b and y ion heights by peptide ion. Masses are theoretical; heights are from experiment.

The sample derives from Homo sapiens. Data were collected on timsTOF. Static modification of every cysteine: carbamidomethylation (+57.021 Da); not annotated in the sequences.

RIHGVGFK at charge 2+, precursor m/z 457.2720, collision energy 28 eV
767.43:28 <b7+>
757.44:13 <y7+>
644.35:66 <y6+>
620.36:59 <b6+>
563.34:100 <b5+>
507.29:30 <y5+>
464.27:50 <b4+>
450.27:12 <y4+>
407.25:11 <b3+>
351.20:33 <y3+>
294.18:30 <y2+>
270.19:22 <b2+>

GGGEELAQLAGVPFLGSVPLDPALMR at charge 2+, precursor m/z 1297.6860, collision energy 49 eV
1682.87:35 <b18+>
1512.82:25 <y14+>
1439.75:35 <b15+>
1268.70:92 <y12+>
1155.62:43 <y11+>
1098.60:53 <y10+>
1082.55:35 <b12+>
983.48:23 <b11+>
926.46:54 <b10+>
912.50:38 <y8+>
855.42:59 <b9+>
742.34:100 <b8+>
587.33:27 <y5+>
419.24:28 <y3+>

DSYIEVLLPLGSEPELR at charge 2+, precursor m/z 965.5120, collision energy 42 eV
1642.82:23 <b15+>
1451.81:16 <y13+>
1322.77:23 <y12+>
1223.70:24 <y11+>
1200.65:24 <b11+>
1143.63:37 <b10+>
1110.62:51 <y10+>
1030.55:19 <b9+>
997.53:100 <y9+>
933.49:33 <b8+>
900.48:18 <y8+>
820.41:81 <b7+>
787.39:16 <y7+>
730.37:27 <y6+>
707.32:56 <b6+>
643.34:34 <y5+>
608.26:72 <b5+>
514.30:28 <y4+>
479.21:71 <b4+>
417.25:42 <y3+>
366.13:23 <b3+>

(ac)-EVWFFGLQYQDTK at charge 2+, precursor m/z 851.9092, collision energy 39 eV
1432.69:19 <y11+>
1246.61:31 <y10+>
1099.54:52 <y9+>
952.47:33 <y8+>
921.45:21 <b7+>
895.45:34 <y7+>
808.37:41 <b6+>
782.37:70 <y6+>
751.34:44 <b5+>
654.31:57 <y5+>
604.28:100 <b4+>
491.25:44 <y4+>
457.21:57 <b3+>
363.19:35 <y3+>
271.13:54 <b2+>
248.16:35 <y2+>

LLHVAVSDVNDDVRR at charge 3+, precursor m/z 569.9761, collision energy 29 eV
1245.62:4 <y11+>
1174.58:8 <y10+>
1075.51:7 <y9+>
934.54:11 <b9+>
873.45:9 <y7+>
835.47:6 <b8+>
797.92:10 <y14++>
774.39:4 <y6+>
767.40:15 <b14++>
741.38:13 <y13++>
672.85:100 <y12++>
633.41:7 <b6+>
623.31:79 <y11++>
587.79:41 <y10++>
582.31:21 <b11++>
545.32:13 <y4+>
538.26:33 <y9++>
534.34:27 <b5+>
463.30:25 <b4+>
437.23:28 <y7++>
430.29:12 <y3+>
418.24:17 <b8++>
387.70:20 <y6++>
364.23:59 <b3+>
273.16:28 <y4++>
227.18:11 <b2+>
215.65:25 <y3++>

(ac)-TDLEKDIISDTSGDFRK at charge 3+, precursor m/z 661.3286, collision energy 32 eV
1353.66:31 <y12+>
1172.57:18 <b10+>
1125.55:13 <y10+>
1057.54:12 <b9+>
1012.47:25 <y9+>
970.51:24 <b8+>
925.44:17 <y8+>
919.96:28 <y16++>
862.45:45 <y15++>
857.43:48 <b7+>
840.39:23 <b15++>
810.41:52 <y7+>
805.90:43 <y14++>
744.34:50 <b6+>
741.38:51 <y13++>
709.36:77 <y6+>
709.34:25 <b13++>
677.34:65 <y12++>
637.31:15 <b11++>
622.33:25 <y5+>
619.82:42 <y11++>
586.79:51 <b10++>
565.31:51 <y4+>
563.28:30 <y10++>
529.27:43 <b9++>
506.74:58 <y9++>
501.22:39 <b4+>
463.22:41 <y8++>
450.28:72 <y3+>
429.22:18 <b7++>
405.71:100 <y7++>
355.19:56 <y6++>
311.67:47 <y5++>
259.09:15 <b2+>

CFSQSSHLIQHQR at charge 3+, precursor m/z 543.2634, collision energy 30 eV
1105.59:5 <y9+>
1018.55:17 <y8+>
931.52:17 <y7+>
794.46:21 <y6+>
734.38:61 <y12++>
681.38:35 <y5+>
660.84:100 <y11++>
617.33:17 <y10++>
594.78:23 <b10++>
568.30:48 <y4+>
553.30:52 <y9++>
523.20:10 <b4+>
509.78:38 <y8++>
474.21:16 <b8++>
466.26:18 <y7++>
440.24:9 <y3+>
417.66:17 <b7++>
395.14:16 <b3+>
341.19:15 <y5++>
308.11:7 <b2+>
303.18:12 <y2+>

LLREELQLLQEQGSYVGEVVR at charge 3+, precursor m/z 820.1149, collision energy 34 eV
1463.75:34 <y13+>
1365.77:39 <b11+>
1350.66:19 <y12+>
1236.73:20 <b10+>
1222.61:28 <y11+>
1108.67:62 <b9+>
1093.56:18 <y10+>
1093.08:29 <b19++>
1043.54:34 <b18++>
1038.53:50 <y18++>
995.59:92 <b8+>
965.51:71 <y9+>
950.51:43 <b16++>
909.49:27 <y16++>
908.48:42 <y8+>
882.50:29 <b7+>
852.95:29 <y15++>
821.45:41 <y7+>
819.45:40 <b14++>
788.92:57 <y14++>
775.93:52 <b13++>
754.45:37 <b6+>
747.42:26 <b12++>
732.38:41 <y13++>
683.39:43 <b11++>
675.84:82 <y12++>
658.39:67 <y6+>
641.36:30 <b5+>
618.87:23 <b10++>
611.81:42 <y11++>
559.32:29 <y5+>
554.84:85 <b9++>
547.29:52 <y10++>
512.32:28 <b4+>
502.30:43 <y4+>
498.30:100 <b8++>
483.26:49 <y9++>
454.75:57 <y8++>
441.76:86 <b7++>
373.26:39 <y3+>
274.19:35 <y2+>

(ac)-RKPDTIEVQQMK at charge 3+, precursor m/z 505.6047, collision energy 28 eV
1109.59:13 <b9+>
981.54:17 <b8+>
976.51:23 <y8+>
882.47:15 <b7+>
875.47:21 <y7+>
762.38:100 <y6+>
753.43:11 <b6+>
684.85:29 <b11++>
658.85:22 <y11++>
640.34:27 <b5+>
633.34:16 <y5+>
619.33:22 <b10++>
555.30:21 <b9++>
546.27:12 <y9++>
539.29:29 <b4+>
534.27:12 <y4+>
491.27:19 <b8++>
441.74:28 <b7++>
438.24:21 <y7++>
406.21:14 <y3+>
381.69:23 <y6++>
377.22:40 <b6++>
327.21:8 <b2+>
320.67:28 <b5++>
278.15:19 <y2+>

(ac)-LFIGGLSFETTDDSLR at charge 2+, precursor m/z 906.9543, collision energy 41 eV
1510.74:34 <y14+>
1397.65:32 <y13+>
1340.63:21 <y12+>
1323.65:32 <b12+>
1283.61:53 <y11+>
1208.62:22 <b11+>
1170.53:78 <y10+>
1083.50:35 <y9+>
1006.52:17 <b9+>
936.43:30 <y8+>
807.38:64 <y7+>
730.41:29 <b7+>
706.34:36 <y6+>
643.38:32 <b6+>
605.29:66 <y5+>
530.30:25 <b5+>
490.26:53 <y4+>
473.28:36 <b4+>
416.25:100 <b3+>
303.17:45 <b2+>
288.20:50 <y2+>